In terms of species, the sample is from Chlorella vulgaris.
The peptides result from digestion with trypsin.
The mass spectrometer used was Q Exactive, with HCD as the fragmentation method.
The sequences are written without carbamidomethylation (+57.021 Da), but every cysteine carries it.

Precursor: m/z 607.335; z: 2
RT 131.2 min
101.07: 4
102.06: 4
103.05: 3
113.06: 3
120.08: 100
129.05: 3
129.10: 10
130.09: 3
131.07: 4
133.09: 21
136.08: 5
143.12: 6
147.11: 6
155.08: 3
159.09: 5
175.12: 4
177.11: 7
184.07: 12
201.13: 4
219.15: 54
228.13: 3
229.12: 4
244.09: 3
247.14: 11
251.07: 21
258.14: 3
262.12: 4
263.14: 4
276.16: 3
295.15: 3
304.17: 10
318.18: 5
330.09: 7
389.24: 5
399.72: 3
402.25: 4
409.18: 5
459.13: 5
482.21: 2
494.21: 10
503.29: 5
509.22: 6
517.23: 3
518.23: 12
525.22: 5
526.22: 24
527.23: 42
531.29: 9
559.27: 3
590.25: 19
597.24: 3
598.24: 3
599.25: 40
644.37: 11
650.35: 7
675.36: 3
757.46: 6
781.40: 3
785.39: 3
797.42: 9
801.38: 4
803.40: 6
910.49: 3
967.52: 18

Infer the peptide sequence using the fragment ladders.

Precursor m/z = 607.335, charge = 2+, neutral mass = 1212.655 Da.

Beginning at water plus a proton (19.018), read the y ions from the C-terminus:
y1 147.11: +128.09 = K
y2 276.16: +129.05 = E
y3 389.24: +113.08 = L/I
y4 503.29: +114.05 = N
y5 650.35: +147.06 = F
y6 797.42: +147.07 = F
y8 967.52: +170.10 = possibly A + V, or G + L/I (order not shown)
Spacing between the final y ion and MH+: 246.14 = possibly F + V (order not shown)

b ladder, read from the N-terminal end, beginning with a proton (1.007):
b2 247.14: +246.13 = possibly F + V (order not shown)
b3 304.17: +57.03 = G

Joining the ladders at b 304.17 and y 797.42: 113.08 = L/I

Partial sequence: [gap 246.13]GLFFNLEK. L = Leu or Ile.

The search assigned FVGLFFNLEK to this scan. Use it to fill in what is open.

246.13 = FV (calculated 246.137)
The whole peptide comes to 1212.654 Da, against 1212.655 measured.

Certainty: 0.99
Interpreted peaks: 120.08 -> imm(F), 219.15 -> a2, 967.52 -> y8, 247.14 -> b2, 304.17 -> b3, 129.10 -> y1-18, 797.42 -> y6, 650.35 -> y5, 147.11 -> y1, 389.24 -> y3, 503.29 -> y4, 318.18 -> int. GLF, 409.18 -> int. FFN, 102.06 -> imm(E), 258.14 -> y2-18, 276.16 -> y2, 130.09 -> y1-17